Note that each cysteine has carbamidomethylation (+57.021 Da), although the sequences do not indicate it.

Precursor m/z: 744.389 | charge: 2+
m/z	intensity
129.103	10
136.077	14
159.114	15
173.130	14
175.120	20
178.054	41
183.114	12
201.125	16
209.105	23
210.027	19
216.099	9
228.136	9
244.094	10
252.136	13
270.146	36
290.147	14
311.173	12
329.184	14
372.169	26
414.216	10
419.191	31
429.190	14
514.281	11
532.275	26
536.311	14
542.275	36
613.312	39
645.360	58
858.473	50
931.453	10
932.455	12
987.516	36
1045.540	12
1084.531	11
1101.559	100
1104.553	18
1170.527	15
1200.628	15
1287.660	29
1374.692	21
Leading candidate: ISSVNENVLIEDR
Estimated confidence: 99%
Modifications: none; Theoretical neutral mass: 1486.7627 Da; Bond coverage: 11 of 12; Observed mass: 1486.763 Da; Order not fixed by the main ion series: N7-V8
Fragment matches:
129.103	10	?
136.077	14	?
159.114	15	?
173.130	14	a2
175.120	20	y1
178.054	41	?
183.114	12	b2-H2O
201.125	16	b2
209.105	23	?
210.027	19	?
216.099	9	internal NE-CO
228.136	9	?
244.094	10	internal NE
252.136	13	?
270.146	36	b3-H2O
290.147	14	y2
311.173	12	?
329.184	14	?
372.169	26	?
414.216	10	?
419.191	31	y3
429.190	14	?
514.281	11	?
532.275	26	y4
536.311	14	?
542.275	36	y9-H2O++
613.312	39	?
645.360	58	y5
858.473	50	y7
931.453	10	?
932.455	12	?
987.516	36	y8
1045.540	12	?
1084.531	11	y9-NH3
1101.559	100	y9
1104.553	18	?
1170.527	15	?
1200.628	15	y10
1287.660	29	y11
1374.692	21	y12

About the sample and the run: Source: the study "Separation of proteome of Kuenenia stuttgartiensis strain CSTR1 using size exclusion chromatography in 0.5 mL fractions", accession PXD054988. In terms of species, the sample is from Candidatus Kuenenia stuttgartensis. Protein cleavage by trypsin. Spectra were acquired by HCD fragmentation; the instrument was Orbitrap Fusion.